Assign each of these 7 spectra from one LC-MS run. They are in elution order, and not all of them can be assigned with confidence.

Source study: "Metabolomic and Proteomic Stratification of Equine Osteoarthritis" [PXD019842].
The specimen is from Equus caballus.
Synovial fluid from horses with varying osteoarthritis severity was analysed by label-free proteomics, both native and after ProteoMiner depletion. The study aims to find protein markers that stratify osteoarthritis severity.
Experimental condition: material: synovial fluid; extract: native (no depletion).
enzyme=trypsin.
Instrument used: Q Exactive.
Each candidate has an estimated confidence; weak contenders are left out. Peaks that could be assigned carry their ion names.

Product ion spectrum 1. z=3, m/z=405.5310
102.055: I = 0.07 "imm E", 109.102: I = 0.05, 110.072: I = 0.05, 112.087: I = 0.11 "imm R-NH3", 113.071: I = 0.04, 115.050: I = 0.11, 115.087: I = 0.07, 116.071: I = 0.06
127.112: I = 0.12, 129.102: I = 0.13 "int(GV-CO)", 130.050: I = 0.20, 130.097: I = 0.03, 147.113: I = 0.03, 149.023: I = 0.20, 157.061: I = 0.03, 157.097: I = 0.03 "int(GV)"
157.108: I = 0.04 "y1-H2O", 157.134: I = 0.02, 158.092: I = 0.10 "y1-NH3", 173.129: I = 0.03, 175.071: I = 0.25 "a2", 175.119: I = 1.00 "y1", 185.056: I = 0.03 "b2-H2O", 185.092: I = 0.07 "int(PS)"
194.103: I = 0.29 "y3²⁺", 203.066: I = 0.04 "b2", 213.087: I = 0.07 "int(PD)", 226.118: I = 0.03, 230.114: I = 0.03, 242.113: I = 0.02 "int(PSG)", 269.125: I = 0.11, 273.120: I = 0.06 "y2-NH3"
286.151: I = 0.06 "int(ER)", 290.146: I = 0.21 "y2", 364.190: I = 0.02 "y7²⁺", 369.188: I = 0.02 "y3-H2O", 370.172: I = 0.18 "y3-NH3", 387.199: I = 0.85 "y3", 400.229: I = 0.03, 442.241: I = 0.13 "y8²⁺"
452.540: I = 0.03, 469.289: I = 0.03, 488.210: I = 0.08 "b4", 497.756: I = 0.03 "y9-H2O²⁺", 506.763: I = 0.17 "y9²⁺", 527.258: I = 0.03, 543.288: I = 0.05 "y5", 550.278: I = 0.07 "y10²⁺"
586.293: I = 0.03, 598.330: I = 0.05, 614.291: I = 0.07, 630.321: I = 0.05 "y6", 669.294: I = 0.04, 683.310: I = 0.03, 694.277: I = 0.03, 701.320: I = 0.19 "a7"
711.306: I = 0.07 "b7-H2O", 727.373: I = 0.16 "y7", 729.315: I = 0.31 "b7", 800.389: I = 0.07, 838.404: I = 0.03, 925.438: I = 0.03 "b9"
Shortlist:
#1 DSERPSGVPDR (confidence 0.75)
Neutral mass: 1213.571 Da

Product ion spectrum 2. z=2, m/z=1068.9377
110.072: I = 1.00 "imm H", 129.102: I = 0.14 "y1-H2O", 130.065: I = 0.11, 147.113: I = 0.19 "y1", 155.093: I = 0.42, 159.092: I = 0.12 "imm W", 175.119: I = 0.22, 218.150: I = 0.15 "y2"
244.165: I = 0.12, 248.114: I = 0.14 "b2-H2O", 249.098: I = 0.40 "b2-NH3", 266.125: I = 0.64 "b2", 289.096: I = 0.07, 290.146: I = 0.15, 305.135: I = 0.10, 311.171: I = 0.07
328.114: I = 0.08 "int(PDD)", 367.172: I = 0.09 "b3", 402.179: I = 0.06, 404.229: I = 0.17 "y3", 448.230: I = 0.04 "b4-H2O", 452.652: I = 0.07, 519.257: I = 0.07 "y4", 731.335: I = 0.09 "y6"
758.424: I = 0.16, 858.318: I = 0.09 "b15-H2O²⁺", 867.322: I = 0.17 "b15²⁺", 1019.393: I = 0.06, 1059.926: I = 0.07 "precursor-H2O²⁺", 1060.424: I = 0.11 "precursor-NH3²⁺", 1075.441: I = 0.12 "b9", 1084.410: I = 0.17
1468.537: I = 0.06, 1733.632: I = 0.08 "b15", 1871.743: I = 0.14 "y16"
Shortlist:
#1 HQTVEQNTDGC[Carbamidomethyl]NPDDWAK with a sodium ion in place of a proton (+21.982 Da) (unlocalised) (confidence 0.40)
Neutral mass: 2135.861 Da

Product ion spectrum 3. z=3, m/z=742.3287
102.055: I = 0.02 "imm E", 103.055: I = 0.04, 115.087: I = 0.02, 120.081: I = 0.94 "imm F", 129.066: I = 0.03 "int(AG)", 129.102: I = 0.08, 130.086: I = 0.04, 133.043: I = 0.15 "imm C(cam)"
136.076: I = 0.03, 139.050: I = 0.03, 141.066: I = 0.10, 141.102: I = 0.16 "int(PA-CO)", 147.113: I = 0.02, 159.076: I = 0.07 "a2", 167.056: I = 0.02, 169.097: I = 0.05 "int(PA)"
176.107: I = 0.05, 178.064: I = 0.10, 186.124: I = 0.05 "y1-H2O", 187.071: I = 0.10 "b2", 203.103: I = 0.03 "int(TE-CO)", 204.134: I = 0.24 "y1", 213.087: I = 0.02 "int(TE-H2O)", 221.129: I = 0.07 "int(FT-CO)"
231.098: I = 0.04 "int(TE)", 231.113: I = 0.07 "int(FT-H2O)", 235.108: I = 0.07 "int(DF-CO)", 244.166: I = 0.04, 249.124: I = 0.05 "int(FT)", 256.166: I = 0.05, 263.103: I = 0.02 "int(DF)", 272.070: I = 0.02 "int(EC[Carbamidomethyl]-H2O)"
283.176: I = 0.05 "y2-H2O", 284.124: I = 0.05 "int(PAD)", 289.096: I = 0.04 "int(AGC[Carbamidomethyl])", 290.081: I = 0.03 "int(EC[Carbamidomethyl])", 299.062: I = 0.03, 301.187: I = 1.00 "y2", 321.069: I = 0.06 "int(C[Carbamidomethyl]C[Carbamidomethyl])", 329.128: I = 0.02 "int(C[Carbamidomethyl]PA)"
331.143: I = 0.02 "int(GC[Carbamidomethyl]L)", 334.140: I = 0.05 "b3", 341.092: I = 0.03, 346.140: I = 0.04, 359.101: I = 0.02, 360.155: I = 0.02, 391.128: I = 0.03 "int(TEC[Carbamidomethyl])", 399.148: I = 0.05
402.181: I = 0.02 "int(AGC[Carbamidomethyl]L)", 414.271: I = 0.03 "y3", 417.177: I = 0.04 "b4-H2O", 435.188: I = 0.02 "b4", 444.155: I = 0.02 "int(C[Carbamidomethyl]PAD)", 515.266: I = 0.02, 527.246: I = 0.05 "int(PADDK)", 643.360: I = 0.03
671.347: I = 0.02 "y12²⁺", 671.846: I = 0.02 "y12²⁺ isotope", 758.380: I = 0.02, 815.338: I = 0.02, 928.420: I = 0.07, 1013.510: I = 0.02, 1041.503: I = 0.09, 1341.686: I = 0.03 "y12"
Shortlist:
#1 ADFTEC[Carbamidomethyl]C[Carbamidomethyl]PADDKAGC[Carbamidomethyl]LIPK[Carbamidomethyl] (confidence 0.35)
Neutral mass: 2223.964 Da

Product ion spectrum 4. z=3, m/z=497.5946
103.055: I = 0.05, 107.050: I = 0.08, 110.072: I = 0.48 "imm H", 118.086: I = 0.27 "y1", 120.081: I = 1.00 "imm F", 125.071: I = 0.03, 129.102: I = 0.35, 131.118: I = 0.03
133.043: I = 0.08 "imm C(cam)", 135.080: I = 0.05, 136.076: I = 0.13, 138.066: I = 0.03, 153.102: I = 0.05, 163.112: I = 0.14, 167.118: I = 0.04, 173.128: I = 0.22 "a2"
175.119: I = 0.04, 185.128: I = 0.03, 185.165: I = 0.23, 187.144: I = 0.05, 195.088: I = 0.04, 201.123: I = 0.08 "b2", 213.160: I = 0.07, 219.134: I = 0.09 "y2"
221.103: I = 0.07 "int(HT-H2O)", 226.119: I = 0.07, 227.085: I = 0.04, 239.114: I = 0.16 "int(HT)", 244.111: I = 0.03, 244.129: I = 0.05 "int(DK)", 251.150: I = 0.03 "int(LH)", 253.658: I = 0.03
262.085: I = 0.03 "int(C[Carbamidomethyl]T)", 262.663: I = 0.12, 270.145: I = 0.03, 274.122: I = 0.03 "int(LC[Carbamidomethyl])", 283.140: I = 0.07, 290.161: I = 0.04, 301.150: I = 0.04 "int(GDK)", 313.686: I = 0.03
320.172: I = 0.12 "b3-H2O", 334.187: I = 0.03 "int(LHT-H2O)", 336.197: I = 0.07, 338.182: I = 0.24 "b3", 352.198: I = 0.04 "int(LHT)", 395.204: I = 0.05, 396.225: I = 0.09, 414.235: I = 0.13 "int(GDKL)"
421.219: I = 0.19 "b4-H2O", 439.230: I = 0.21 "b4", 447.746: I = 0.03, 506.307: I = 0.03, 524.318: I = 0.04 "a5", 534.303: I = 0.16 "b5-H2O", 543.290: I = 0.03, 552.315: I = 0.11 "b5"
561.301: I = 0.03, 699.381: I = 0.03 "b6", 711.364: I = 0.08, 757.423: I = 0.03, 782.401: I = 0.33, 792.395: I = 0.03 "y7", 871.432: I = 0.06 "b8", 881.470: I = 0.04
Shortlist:
#1 SLHTLFGDKLC[Carbamidomethyl]TV (confidence 0.99)
Theoretical neutral mass: 1489.7599 Da | Precursor mass error: +1.4 ppm | Intensity explained: 60% | Neutral mass: 1489.762 Da

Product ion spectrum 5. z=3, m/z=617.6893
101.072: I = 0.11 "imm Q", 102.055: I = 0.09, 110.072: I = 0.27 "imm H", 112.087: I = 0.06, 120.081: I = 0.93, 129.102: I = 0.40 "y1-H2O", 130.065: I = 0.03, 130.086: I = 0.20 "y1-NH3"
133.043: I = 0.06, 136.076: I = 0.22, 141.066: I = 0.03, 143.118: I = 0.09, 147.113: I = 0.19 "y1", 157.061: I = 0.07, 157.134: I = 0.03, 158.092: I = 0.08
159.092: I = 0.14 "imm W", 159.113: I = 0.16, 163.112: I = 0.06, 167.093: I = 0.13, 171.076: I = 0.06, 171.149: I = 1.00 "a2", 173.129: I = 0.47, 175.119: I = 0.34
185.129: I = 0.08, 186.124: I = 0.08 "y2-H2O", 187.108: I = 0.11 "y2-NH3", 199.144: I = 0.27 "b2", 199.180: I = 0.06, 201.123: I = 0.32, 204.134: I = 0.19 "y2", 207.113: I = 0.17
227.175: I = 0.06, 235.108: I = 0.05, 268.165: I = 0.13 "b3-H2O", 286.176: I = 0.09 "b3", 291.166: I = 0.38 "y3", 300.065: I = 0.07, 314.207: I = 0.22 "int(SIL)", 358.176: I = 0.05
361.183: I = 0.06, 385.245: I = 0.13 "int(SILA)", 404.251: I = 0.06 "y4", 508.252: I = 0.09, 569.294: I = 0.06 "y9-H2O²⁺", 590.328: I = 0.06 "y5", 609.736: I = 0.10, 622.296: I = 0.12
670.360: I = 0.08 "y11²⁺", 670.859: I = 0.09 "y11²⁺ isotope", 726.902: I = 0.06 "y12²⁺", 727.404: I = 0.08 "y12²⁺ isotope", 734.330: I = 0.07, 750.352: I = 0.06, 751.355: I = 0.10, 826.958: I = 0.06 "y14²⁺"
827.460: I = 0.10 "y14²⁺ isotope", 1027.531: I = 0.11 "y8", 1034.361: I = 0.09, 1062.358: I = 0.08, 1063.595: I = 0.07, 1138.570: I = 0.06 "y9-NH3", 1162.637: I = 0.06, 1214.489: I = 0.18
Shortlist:
#1 VVSILAIQH[Carbamidomethyl]KDWLSGK (confidence 0.45)
#2 VVSILAIQHK[Carbamidomethyl]DWLSGK (confidence 0.20)
#3 VVSILAIQHKD[Carbamidomethyl]WLSGK (confidence 0.10)
Same sequence; the site is what is uncertain.
Neutral mass: 1850.046 Da

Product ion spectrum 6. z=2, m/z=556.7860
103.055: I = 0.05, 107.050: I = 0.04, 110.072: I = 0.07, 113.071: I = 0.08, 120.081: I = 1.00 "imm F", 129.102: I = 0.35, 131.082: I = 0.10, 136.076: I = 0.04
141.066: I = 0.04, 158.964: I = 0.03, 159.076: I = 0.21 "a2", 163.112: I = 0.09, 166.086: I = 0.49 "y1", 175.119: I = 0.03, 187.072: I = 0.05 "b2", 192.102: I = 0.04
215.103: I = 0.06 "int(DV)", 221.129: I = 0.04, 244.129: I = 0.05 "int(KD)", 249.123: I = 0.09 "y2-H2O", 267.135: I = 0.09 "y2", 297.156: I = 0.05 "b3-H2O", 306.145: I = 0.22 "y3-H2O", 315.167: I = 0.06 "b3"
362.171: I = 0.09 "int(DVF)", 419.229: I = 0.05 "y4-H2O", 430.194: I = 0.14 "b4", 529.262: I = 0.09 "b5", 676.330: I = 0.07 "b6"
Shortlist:
#1 DAKDVFLGTF (confidence 0.99)
Theoretical neutral mass: 1111.5550 Da | Precursor mass error: +2.2 ppm | Intensity explained: 74% | Neutral mass: 1111.557 Da

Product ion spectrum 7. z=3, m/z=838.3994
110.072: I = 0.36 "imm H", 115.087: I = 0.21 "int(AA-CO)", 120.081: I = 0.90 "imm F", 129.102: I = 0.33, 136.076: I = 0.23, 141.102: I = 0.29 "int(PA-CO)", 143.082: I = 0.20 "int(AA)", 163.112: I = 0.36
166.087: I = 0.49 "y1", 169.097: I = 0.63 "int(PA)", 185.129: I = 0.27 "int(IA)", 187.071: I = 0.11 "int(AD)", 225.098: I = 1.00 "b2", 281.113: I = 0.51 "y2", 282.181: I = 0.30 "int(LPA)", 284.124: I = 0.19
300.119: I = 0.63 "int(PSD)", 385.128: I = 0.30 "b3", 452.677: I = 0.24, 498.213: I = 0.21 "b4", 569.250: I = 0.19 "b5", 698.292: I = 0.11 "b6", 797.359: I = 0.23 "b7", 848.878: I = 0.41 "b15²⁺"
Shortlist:
#1 SHC[Carbamidomethyl]IAEVKEDDLPSDLPALAADF (confidence 0.90)
Theoretical neutral mass: 2512.1792 Da | Precursor mass error: -1.1 ppm | Intensity explained: 85% | Neutral mass: 2512.176 Da